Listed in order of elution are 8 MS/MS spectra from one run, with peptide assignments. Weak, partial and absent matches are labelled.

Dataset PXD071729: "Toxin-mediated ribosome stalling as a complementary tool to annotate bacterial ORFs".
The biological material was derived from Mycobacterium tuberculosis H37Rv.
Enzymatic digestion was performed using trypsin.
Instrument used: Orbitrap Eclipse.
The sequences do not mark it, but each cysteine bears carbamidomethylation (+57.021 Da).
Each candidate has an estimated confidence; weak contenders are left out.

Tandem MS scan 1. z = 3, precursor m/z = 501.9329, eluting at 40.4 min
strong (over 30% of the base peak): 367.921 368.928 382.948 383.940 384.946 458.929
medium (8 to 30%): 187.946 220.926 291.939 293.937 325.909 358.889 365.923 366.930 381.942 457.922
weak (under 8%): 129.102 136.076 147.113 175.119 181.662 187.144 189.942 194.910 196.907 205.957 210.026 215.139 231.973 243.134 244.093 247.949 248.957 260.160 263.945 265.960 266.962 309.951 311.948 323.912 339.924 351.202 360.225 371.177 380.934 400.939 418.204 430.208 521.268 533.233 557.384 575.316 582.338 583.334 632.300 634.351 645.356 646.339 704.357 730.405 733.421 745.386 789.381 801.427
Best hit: ERKESVEDAVAAAK selected as M+1, less likely, 25%; anything else, more likely than not, 75%
Assignments:
129.102	y1-H2O
147.113	y1
360.225	y4
645.356	y7

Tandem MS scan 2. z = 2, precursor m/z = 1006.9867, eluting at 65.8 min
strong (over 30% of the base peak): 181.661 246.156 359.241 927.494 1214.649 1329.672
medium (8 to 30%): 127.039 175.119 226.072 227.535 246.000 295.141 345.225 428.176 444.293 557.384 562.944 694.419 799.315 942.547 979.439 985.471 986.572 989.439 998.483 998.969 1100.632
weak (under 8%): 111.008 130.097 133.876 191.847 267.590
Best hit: PTNDAGQDGGNNSDILVVAR, highly likely, 90%
Assignments:
175.119	y1
246.156	y2
295.141	b3-H2O
345.225	y3
428.176	b4
444.293	y4
557.384	y5
799.315	b8
986.572	y9
998.483	prec-NH3++
1214.649	y12
1329.672	y13

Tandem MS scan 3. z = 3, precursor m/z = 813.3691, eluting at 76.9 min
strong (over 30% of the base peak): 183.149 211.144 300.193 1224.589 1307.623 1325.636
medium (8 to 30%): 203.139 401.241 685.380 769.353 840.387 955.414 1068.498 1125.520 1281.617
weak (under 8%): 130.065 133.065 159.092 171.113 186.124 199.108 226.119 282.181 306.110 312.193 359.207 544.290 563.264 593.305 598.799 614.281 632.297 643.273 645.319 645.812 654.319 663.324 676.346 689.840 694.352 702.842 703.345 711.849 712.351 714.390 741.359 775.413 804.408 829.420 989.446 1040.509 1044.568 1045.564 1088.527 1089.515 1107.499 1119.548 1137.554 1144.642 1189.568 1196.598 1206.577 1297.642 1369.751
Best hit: MVQNTSTDANWTVCDGLNAPSR selected as M+1, more likely than not, 75%; anything else, less likely, 25%
Assignments:
159.092	imm W
359.207	y3
544.290	y5
714.390	y7
769.353	y21+++
829.420	y8
989.446	y9
1088.527	y10
1189.568	y11

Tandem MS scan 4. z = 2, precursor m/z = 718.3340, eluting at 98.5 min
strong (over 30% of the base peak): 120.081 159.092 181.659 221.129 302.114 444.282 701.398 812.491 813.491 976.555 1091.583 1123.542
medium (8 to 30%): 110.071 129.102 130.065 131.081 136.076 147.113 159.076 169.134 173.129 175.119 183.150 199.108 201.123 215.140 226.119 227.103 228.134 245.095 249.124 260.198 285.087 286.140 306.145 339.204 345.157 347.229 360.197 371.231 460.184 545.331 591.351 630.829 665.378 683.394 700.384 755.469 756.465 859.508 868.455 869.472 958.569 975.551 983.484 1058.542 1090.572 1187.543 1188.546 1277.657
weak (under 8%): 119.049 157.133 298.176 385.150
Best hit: TFGM[Oxidation]DSW[Trp->Kynurenin]FPSLK, highly likely, 90%
Assignments:
120.081	imm F
129.102	y1-H2O
147.113	y1
159.092	imm W
221.129	a2
249.124	b2
260.198	y2
298.176	int. PSL
306.145	b3
347.229	y3
444.282	y4
591.351	y5
868.455	y7
983.484	y8
1123.542	y10-CH4SO
1187.543	y10
1188.546	y10 isotope

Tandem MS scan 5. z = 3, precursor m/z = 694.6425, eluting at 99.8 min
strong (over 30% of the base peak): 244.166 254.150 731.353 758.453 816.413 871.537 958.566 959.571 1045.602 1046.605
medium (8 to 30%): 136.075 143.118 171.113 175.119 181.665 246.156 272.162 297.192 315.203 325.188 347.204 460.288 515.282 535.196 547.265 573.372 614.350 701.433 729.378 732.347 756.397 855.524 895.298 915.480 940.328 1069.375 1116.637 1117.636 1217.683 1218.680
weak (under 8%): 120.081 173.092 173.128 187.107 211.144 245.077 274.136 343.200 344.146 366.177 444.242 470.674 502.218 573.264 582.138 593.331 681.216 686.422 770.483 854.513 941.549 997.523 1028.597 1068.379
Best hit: VTQDEVVDEVVSDVAEAPK with an iron(III) ion in place of three protons (+52.911 Da); the site is not settled, highly likely, 90%
Assignments:
173.128	a2
244.166	y2
297.192	y3-H2O
315.203	y3
444.242	y4
515.282	y5
614.350	y6
729.378	y7
816.413	y8
915.480	y9
997.523	y10-NH3
1068.379	b9

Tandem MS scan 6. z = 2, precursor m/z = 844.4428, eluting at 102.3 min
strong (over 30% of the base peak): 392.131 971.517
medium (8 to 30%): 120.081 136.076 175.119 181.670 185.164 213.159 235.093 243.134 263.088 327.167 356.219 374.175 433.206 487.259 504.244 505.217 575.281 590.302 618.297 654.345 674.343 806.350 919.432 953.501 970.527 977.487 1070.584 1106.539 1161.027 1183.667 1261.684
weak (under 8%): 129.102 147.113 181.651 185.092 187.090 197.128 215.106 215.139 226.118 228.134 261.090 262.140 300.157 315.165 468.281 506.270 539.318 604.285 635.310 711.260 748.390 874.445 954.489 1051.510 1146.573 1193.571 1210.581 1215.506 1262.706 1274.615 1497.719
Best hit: MMEILVPSIVAANGN[Deamidated]K, more likely than not, 80%; MMEILVPSIVAAN[Deamidated]GNK, less likely, 20%
The peaks do not settle the modification site.
Assignments (best match):
129.102	y1-H2O
147.113	y1
185.092	int. PS
185.164	int. LV-CO
197.128	int. VP
213.159	int. LV
215.139	int. EI-CO
235.093	a2
243.134	int. EI
261.090	int. ME
262.140	y2
263.088	b2
356.219	int. EIL
374.175	int. MEI
392.131	b3
433.206	y4
468.281	int. PSIVA
487.259	int. MEIL
504.244	y5
505.217	b4
539.318	int. PSIVAA
575.281	y6
590.302	a5
618.297	b5
674.343	y7
953.501	y10-H2O
954.489	y10-NH3
971.517	y10
1070.584	y11
1183.667	y12

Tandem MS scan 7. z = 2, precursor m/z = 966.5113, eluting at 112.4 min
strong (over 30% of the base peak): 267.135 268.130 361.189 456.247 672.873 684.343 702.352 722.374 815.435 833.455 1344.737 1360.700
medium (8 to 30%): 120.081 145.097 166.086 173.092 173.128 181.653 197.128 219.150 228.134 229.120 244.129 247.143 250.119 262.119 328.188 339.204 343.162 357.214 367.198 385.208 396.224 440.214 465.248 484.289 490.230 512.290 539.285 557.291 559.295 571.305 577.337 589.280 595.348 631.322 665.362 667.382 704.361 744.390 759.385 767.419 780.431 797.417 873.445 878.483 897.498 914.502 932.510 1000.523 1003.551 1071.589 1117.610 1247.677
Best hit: LDVMTAALGQPLPSTVATF, almost certain, 99%
Assignments:
120.081	imm F
166.086	y1
229.120	b2
244.129	int. TAA
267.135	y2
328.188	b3
339.204	int. QPL
357.214	int. TAAL
385.208	int. PSTV
396.224	int. LGQP
456.247	int. PSTVA
557.291	int. PSTVAT
595.348	int. PLPSTV
631.322	b6
684.343	b7-H2O
702.352	b7
704.361	y7-H2O
722.374	y7
797.417	b8-H2O
815.435	b8
914.502	y9-H2O
932.510	y9
1000.523	b10

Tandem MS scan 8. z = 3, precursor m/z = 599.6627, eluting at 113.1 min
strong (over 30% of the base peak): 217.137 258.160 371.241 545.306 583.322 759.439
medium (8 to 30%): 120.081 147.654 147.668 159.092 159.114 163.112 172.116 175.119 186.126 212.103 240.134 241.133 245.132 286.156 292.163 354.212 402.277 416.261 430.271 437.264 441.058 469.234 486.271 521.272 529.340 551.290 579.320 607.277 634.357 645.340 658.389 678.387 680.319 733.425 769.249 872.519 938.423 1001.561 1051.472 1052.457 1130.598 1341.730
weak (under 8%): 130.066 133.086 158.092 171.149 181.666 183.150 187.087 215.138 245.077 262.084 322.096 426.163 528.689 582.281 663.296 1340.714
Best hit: MIPNPLEELTLEQLR selected as M+1, almost certain, 99%
Assignments:
158.092	y1-NH3
175.119	y1
217.137	a2
245.132	b2
416.261	y3
545.306	y4
658.389	y5
759.439	y6
872.519	y7
1001.561	y8
1130.598	y9